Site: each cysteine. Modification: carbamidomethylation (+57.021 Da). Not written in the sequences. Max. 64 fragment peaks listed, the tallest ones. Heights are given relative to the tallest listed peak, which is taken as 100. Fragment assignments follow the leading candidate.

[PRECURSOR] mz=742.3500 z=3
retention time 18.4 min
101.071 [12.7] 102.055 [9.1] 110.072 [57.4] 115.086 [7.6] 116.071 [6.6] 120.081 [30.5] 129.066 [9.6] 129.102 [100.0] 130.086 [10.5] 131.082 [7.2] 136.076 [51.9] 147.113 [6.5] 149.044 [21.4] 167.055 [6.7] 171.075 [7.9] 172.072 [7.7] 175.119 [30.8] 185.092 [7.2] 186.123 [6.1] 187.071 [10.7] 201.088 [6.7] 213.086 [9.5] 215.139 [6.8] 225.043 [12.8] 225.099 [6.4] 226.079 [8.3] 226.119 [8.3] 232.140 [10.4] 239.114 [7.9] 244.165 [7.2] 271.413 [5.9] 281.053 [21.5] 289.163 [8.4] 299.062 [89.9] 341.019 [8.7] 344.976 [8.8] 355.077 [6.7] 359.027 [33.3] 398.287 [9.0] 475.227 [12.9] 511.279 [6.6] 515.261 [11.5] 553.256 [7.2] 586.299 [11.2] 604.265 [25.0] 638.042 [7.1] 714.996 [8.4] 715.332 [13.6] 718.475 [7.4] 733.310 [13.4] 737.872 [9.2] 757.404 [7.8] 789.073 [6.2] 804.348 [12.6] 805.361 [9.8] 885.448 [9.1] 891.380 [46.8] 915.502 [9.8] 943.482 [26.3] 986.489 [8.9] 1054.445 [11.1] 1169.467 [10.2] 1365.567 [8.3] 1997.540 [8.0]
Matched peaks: 102.055 (E immonium), 136.076 (Y immonium), 175.119 (y1), 289.163 (y2), 398.287 (b3), 475.227 (y4), 586.299 (b10^2+), 604.265 (y5), 733.310 (y6), 804.348 (y7), 891.380 (y8), 943.482 (b8), 1054.445 (y9), 1169.467 (y10)
Best candidate: RLKTEEGEIDYSAEEGENR (99%)
Modified residues: none | Monoisotopic mass: 2224.0244 Da | Mass error: +1.7 ppm | Bond coverage: 11 of 18 | Measured neutral mass: 2224.028 Da

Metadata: Source organism: Homo sapiens. The peptides come from proteins digested with trypsin. Fragmentation was done with HCD.